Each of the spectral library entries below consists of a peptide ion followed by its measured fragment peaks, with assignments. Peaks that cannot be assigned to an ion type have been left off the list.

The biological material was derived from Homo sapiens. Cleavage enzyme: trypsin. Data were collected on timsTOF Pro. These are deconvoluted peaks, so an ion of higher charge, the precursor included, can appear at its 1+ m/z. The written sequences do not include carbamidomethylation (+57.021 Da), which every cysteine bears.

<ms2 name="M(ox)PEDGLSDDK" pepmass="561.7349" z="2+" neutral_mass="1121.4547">
<mass_to_charge>245.10 425.17 464.20 488.22 577.28 634.31 749.34 797.34 860.37 861.33 878.38 975.43 976.36 1122.46</mass_to_charge>
<ab>53 56 162 73 109 221 309 130 145 61 204 256 51 999</ab>
<ann>"b2" "b4-CH4SO" "y4" "y9^2" "y5" "y6" "y7" "b8-CH4SO" "y8-H2O" "b8" "y8" "y9" "b9" "parent"</ann>
</ms2>
Conf.: 99%

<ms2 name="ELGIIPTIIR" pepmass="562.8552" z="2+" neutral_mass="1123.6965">
<mass_to_charge>215.14 225.12 300.15 385.24 395.23 401.29 413.24 502.33 582.36 599.39 694.46 712.47 825.55 882.58</mass_to_charge>
<ab>49 21 133 107 131 25 33 37 48 999 20 600 38 510</ab>
<ann>"a2" "b2-H2O" "b3" "a4" "b4-H2O" "y3" "b4" "y4" "y5-NH3" "y5" "y6-H2O" "y6" "y7" "y8"</ann>
</ms2>
Conf.: 99%